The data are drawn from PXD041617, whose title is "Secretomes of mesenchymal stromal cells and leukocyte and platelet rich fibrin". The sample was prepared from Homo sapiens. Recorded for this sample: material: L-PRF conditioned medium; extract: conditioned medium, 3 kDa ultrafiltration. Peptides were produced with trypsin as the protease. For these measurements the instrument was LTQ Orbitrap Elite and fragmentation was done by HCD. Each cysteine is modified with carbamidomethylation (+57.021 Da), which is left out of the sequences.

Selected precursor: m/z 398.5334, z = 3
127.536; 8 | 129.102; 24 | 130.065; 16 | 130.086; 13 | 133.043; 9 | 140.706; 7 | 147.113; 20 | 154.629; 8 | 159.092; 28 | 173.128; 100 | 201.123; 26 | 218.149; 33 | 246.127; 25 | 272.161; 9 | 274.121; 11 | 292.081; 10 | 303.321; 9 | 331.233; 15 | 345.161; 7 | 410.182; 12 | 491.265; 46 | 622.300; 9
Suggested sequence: SLANWMCLAK
Assignment confidence: 99%
Monoisotopic mass: 1192.5733 Da; Mass error: +4.3 ppm; Intensity explained: 87%; Cleavages seen: 7 of 9; From protein: Lysozyme C (LYZ, P61626); Residues: 42-51; Protein's organism: Homo sapiens; Neutral mass: 1192.578 Da; Termini: one end was not made by the enzyme; Order taken from the database: S1-L2, N4-W5
Peak identities:
127.536; 8 ? | 129.102; 24 y(1)-H2O+ | 130.065; 16 ? | 130.086; 13 y(1)-NH3+ | 133.043; 9 imm(C(cam)) | 140.706; 7 ? | 147.113; 20 y(1)+ | 154.629; 8 ? | 159.092; 28 imm(W) | 173.128; 100 a(2)+ | 201.123; 26 b(2)+ | 218.149; 33 y(2)+ | 246.127; 25 CL-CO internal | 272.161; 9 b(3)+ | 274.121; 11 CL internal | 292.081; 10 MC internal | 303.321; 9 ? | 331.233; 15 y(3)+ | 345.161; 7 CLA internal | 410.182; 12 ? | 491.265; 46 y(4)+ | 622.300; 9 y(5)+